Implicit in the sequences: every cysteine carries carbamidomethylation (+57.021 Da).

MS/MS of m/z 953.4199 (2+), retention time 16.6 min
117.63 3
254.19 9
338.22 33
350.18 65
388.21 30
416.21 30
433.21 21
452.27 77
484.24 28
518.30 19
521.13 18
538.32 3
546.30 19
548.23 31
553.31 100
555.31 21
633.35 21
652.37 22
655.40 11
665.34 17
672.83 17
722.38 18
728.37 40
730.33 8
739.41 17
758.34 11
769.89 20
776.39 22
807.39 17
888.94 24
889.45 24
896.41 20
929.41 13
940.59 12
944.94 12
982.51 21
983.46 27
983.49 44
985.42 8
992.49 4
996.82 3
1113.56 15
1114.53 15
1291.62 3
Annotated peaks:
y4: 553.31
y3: 452.27
b3: 350.18
y12^2: 728.37
y2: 338.22
y15^2: 888.94
y5: 652.37
b7-17: 776.39
b4-18: 433.21
y8: 982.51
a8: 896.41
y13-18^2: 769.89
b5-18: 546.30
y6-17: 722.38
y6: 739.41
y14^2: 807.39
y9: 1113.56
Putative IDs:
- [+42.0106]-SYGTINDMNESVTNYR, 0.99
Modified residues: acetylation on the N-terminus
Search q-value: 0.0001
From protein: Autophagy-related protein 22 (ATG22, P25568)
Position in protein: 2-17
Taxon: Saccharomyces cerevisiae
Measured neutral mass: 1904.825 Da
Stretches of unproven order: I5-D7, N9-E10, Y15-R16

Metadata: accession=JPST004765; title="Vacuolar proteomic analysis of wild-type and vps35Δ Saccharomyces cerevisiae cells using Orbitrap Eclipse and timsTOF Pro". The sample was prepared from Saccharomyces cerevisiae. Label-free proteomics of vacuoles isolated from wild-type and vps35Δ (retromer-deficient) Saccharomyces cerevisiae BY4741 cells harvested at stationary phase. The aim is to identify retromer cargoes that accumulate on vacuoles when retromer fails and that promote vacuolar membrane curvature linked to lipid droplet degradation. Digestion: trypsin. Fragment masses are of low resolution, good to about 0.5 m/z.